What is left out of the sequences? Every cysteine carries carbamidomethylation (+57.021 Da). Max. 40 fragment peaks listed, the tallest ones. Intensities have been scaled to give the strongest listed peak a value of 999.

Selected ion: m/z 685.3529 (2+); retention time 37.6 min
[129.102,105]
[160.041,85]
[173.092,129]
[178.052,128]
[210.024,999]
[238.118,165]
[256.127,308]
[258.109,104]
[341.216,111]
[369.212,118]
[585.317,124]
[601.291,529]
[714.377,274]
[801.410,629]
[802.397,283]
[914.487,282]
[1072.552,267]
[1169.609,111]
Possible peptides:
1) AEPSALSLPEAER | 99%
Chemical formula: C58H96N16O22 | Theoretical neutral mass: 1368.6885 Da | Precursor error: +2.0 ppm | Intensity explained: 62% | Bond coverage: 6 of 12 | Species: Amycolatopsis mediterranei | Stretches of unproven order: A1-E2, S4-A5, P9-R13
Fragment annotation: 173.092 (a2); 238.118 (int. PSA-H2O); 256.127 (int. PSA); 369.212 (int. PSAL); 585.317 (y11^2); 601.291 (y5); 714.377 (y6); 801.410 (y7); 914.487 (y8); 1072.552 (y10); 1169.609 (y11)

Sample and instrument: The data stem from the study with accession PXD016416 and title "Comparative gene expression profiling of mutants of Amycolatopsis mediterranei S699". The sample was prepared from Amycolatopsis mediterranei S699. Conditions of this sample: material: cells. The proteins underwent trypsin digestion. Mass spectrometer used: Q Exactive.